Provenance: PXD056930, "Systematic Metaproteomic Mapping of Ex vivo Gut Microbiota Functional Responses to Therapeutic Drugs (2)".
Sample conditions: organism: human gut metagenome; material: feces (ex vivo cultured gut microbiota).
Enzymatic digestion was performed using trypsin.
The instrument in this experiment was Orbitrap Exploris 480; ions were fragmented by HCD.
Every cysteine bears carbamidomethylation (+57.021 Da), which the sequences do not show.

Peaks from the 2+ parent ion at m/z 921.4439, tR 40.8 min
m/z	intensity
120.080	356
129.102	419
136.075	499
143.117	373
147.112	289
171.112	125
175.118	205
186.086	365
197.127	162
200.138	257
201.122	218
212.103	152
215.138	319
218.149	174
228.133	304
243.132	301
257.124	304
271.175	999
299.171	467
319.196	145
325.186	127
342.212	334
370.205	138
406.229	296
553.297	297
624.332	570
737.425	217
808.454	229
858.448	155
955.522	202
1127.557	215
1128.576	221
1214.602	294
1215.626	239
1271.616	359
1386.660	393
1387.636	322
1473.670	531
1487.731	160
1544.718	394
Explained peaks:
y1 147.112
y2 218.149
y3 319.196
y4 406.229
y5 553.297
y6 624.332
y7 737.425
y8 808.454
y9 955.522
y11 1127.557
y12 1214.602
y13 1271.616
b3 186.086
b4 299.171
b5 370.205
y1-H2O 129.102
y2-H2O 200.138
y2-NH3 201.122
a4 271.175
a5 342.212
int. GGI 228.133
Imm-F 120.080
Peptide call: AGGIASNGSGDFAIAFSTAK
Estimated confidence: probable
Lower-ranked matches: nothing close
Chemical formula: C80H124N22O28
Precursor error: -12.1 ppm
Bond coverage: 15 of 19
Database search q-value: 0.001
Precursor neutral mass: 1840.873 Da